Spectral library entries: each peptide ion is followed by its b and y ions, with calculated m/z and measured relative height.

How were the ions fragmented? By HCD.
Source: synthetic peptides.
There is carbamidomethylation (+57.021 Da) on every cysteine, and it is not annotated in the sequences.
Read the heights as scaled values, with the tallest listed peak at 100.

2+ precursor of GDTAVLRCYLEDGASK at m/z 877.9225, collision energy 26
> 147.113[10] "y(1)"
> 234.145[28] "y(2)"
> 274.103[2] "b(3)"
> 305.182[2] "y(3)"
> 345.140[5] "b(4)"
> 362.203[47] "y(4)"
> 444.209[4] "b(5)"
> 477.230[17] "y(5)"
> 518.748[1] "b(9)++"
> 606.273[9] "y(6)"
> 705.856[2] "y(12)++"
> 713.394[6] "b(7)"
> 719.357[2] "y(7)"
> 725.835[5] "b(13)++"
> 761.354[2] "b(14)++"
> 791.898[100] "y(14)++"
> 804.870[4] "b(15)++"
> 882.420[2] "y(8)"
> 1036.488[6] "b(9)"
> 1042.451[2] "y(9)"
> 1149.572[11] "b(10)"
> 1198.552[2] "y(10)"
> 1278.615[15] "b(11)"
> 1393.642[29] "b(12)"
> 1450.663[2] "b(13)"
> 1521.700[14] "b(14)"
> 1608.732[4] "b(15)"

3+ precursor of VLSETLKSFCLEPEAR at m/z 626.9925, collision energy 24
> 175.119[1] "y(1)"
> 213.160[26] "b(2)"
> 236.629[4] "y(4)++"
> 246.156[3] "y(2)"
> 300.192[3] "b(3)"
> 301.151[1] "y(5)++"
> 357.693[1] "y(6)++"
> 375.199[1] "y(3)"
> 429.234[1] "b(4)"
> 437.708[1] "y(7)++"
> 472.251[19] "y(4)"
> 503.284[1] "b(9)++"
> 511.242[1] "y(8)++"
> 530.282[1] "b(5)"
> 554.758[1] "y(9)++"
> 583.300[1] "b(10)++"
> 601.294[6] "y(5)"
> 618.806[4] "y(10)++"
> 639.842[1] "b(11)++"
> 643.366[1] "b(6)"
> 675.348[4] "y(11)++"
> 704.363[1] "b(12)++"
> 714.378[4] "y(6)"
> 725.872[10] "y(12)++"
> 771.461[1] "b(7)"
> 790.393[8] "y(13)++"
> 817.411[1] "b(14)++"
> 833.909[100] "y(14)++"
> 858.493[1] "b(8)"
> 874.409[2] "y(7)"
> 890.451[9] "y(15)++"
> 1005.562[1] "b(9)"
> 1021.477[1] "y(8)"
> 1108.509[3] "y(9)"
> 1165.592[1] "b(10)"
> 1236.604[1] "y(10)"
> 1278.676[1] "b(11)"
> 1407.719[1] "b(12)"

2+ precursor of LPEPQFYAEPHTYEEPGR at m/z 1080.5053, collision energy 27
> 211.144[6] "b(2)"
> 329.193[24] "y(3)"
> 340.187[11] "b(3)"
> 458.236[10] "y(4)"
> 565.298[4] "b(5)"
> 712.366[9] "b(6)"
> 750.342[8] "y(6)"
> 851.389[10] "y(7)"
> 875.430[7] "b(7)"
> 910.916[100] "y(15)++"
> 946.467[5] "b(8)"
> 975.437[8] "y(16)++"
> 1023.963[20] "y(17)++"
> 1075.510[16] "b(9)"
> 1085.501[62] "y(9)"
> 1214.544[18] "y(10)"
> 1285.581[24] "y(11)"
> 1448.644[19] "y(12)"
> 1595.713[17] "y(13)"
> 1820.824[7] "y(15)"
> 1831.817[6] "b(15)"

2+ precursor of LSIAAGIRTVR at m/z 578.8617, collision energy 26
> 175.119[100] "y(1)"
> 201.123[26] "b(2)"
> 314.207[8] "b(3)"
> 385.245[17] "b(4)"
> 422.262[10] "y(8)++"
> 478.804[12] "y(9)++"
> 522.320[11] "y(10)++"
> 701.442[19] "y(6)"
> 772.479[14] "y(7)"
> 782.488[16] "b(8)"
> 982.604[88] "b(10)"

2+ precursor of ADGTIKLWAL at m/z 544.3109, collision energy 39
> 132.102[100] "y(1)"
> 187.071[54] "b(2)"
> 203.139[46] "y(2)"
> 244.093[15] "b(3)"
> 345.140[24] "b(4)"
> 389.218[7] "y(3)"
> 443.245[1] "b(8)++"
> 458.225[12] "b(5)"
> 478.764[1] "b(9)++"
> 502.302[2] "y(4)"
> 586.320[8] "b(6)"
> 630.397[18] "y(5)"
> 699.404[32] "b(7)"
> 743.481[7] "y(6)"
> 885.483[8] "b(8)"
> 901.551[2] "y(8)"
> 956.520[5] "b(9)"

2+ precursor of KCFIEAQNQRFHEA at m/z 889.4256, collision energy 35
> 289.133[46] "b(2)"
> 356.156[32] "y(3)"
> 549.285[19] "b(4)"
> 638.317[11] "b(10)++"
> 659.326[30] "y(5)"
> 678.328[15] "b(5)"
> 787.385[22] "y(6)"
> 825.378[15] "y(13)++"
> 901.427[49] "y(7)"
> 1029.486[48] "y(8)"
> 1100.523[100] "y(9)"
> 1229.566[77] "y(10)"
> 1342.650[40] "y(11)"